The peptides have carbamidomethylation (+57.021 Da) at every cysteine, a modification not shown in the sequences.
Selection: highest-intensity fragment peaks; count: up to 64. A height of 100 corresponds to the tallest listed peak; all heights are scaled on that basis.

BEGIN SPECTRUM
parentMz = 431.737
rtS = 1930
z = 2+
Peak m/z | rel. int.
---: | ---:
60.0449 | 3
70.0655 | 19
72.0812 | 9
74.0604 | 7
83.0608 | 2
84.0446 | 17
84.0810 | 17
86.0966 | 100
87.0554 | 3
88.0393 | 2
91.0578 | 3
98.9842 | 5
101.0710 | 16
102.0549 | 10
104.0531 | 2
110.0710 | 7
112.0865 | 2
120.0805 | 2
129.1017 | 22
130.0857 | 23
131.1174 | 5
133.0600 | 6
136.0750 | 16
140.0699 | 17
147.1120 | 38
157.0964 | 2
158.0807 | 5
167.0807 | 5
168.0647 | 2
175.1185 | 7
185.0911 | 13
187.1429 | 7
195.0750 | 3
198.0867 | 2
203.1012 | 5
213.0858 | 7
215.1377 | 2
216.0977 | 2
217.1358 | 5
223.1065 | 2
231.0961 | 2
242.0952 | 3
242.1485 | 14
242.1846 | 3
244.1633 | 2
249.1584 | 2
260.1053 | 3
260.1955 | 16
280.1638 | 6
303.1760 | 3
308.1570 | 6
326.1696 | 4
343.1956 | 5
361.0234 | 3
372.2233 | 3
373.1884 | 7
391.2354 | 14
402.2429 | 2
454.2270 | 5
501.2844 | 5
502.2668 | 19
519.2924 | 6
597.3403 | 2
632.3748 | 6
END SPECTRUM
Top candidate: ETLQMIK
Match probability: 0.60
Other possibilities: ETLQMLK (0.40)
I/L variants: identical fragment masses.
Measured neutral mass: 861.459 Da
Annotated peaks (best match): 147.1120 -> y(1) | 260.1955 -> y(2) | 391.2354 -> y(3) | 519.2924 -> y(4) | 632.3748 -> y(5) | 231.0961 -> b(2) | 129.1017 -> y(1)-H2O | 130.0857 -> y(1)-NH3 | 242.1846 -> y(2)-H2O | 501.2844 -> y(4)-H2O | 502.2668 -> y(4)-NH3 | 213.0858 -> b(2)-H2O | 326.1696 -> b(3)-H2O | 454.2270 -> b(4)-H2O | 102.0549 -> a(1) | 203.1012 -> a(2) | 187.1429 -> TL-CO internal | 215.1377 -> TL internal | 242.1485 -> LQ internal | 260.1053 -> QM internal | 343.1956 -> TLQ internal | 373.1884 -> LQM internal | 74.0604 -> imm T | 84.0446 -> imm E-H2O | 84.0810 -> imm K-NH3 | 86.0966 -> imm L/I | 101.0710 -> imm Q | 104.0531 -> imm M

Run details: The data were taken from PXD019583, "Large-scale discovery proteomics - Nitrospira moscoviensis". Sample organism: Nitrospira moscoviensis. Sample details: run type: fraction series; strain: M-1; genome: NZ_CP011801.1; material: cells; medium: NOB mineral salts medium with nitrite; setting: membrane bioreactor, steady state; extract: soluble protein fraction, high pH reversed-phase fractionated; fraction: high pH fraction 3. Digestion: trypsin. Spectra were acquired on Q Exactive.